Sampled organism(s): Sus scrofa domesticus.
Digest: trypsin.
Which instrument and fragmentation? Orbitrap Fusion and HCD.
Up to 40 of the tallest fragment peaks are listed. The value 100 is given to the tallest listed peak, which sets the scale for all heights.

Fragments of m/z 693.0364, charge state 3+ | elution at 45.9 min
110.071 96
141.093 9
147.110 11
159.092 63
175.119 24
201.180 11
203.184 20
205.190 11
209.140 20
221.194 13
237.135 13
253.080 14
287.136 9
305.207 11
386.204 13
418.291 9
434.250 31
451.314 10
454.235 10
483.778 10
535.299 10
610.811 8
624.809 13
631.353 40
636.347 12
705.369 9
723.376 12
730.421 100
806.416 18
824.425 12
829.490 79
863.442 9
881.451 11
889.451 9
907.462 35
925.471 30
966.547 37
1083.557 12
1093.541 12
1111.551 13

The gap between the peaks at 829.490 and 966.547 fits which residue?
Observed 137.057, residue mass 137.059, matched to histidine (H).

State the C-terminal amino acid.
Arginine, i.e. R.

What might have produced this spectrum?
  (itraq8)-ETTSTTWHVVSQAVAR, high

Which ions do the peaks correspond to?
{"110.071": "imm. H", "159.092": "imm. W", "175.119": "y1", "209.140": "internal HV-CO", "237.135": "internal HV", "287.136": "internal SQA", "386.204": "internal VSQA", "434.250": "b1", "483.778": "y9++", "535.299": "b2", "624.809": "b8++", "631.353": "y6", "636.347": "b3", "705.369": "b4-H2O", "723.376": "b4", "730.421": "y7", "806.416": "b5-H2O", "824.425": "b5", "829.490": "y8", "907.462": "b6-H2O", "925.471": "b6", "966.547": "y9", "1083.557": "a7", "1093.541": "b7-H2O", "1111.551": "b7"}